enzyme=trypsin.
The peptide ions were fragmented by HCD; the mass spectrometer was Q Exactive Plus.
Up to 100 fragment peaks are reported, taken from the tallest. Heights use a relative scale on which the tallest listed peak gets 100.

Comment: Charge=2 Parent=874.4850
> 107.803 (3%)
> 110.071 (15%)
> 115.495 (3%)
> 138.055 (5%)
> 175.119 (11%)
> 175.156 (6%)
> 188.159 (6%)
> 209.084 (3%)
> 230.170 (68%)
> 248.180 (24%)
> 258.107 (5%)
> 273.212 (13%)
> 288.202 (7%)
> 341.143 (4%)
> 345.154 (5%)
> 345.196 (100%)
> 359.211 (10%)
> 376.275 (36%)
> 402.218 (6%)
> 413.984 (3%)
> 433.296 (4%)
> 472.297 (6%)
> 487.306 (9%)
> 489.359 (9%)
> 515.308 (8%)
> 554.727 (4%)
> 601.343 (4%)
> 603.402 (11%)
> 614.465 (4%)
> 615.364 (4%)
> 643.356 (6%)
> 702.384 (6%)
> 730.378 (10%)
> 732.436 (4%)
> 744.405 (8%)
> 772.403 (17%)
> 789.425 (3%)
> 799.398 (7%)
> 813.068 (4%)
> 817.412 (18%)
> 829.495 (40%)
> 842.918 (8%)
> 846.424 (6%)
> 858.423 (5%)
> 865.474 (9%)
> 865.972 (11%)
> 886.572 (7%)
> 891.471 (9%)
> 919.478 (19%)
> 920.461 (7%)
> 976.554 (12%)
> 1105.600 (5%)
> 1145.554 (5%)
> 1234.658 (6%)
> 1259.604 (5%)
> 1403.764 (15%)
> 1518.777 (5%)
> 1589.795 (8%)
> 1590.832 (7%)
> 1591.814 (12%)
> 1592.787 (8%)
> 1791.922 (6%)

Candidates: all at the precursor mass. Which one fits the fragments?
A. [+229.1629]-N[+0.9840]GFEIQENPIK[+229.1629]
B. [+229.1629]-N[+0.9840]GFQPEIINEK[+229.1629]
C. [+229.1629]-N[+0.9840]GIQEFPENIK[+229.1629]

C

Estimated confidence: very high
Ion assignments:
- whole tag, 230.170
- internal QE, 258.107
- internal PEN, 341.143
- b1, 345.196
- y1, 376.275
- b2, 402.218
- a3, 487.306
- y2, 489.359
- b3, 515.308
- y3, 603.402
- a4, 615.364
- b4, 643.356
- y10++, 702.384
- y4, 732.436
- a5, 744.405
- b5, 772.403
- y5, 829.495
- p-H2O++, 865.474
- p-NH3++, 865.972
- a6, 891.471
- b6, 919.478
- y6, 976.554
- y7, 1105.600
- b8, 1145.554
- b9, 1259.604
- y10, 1403.764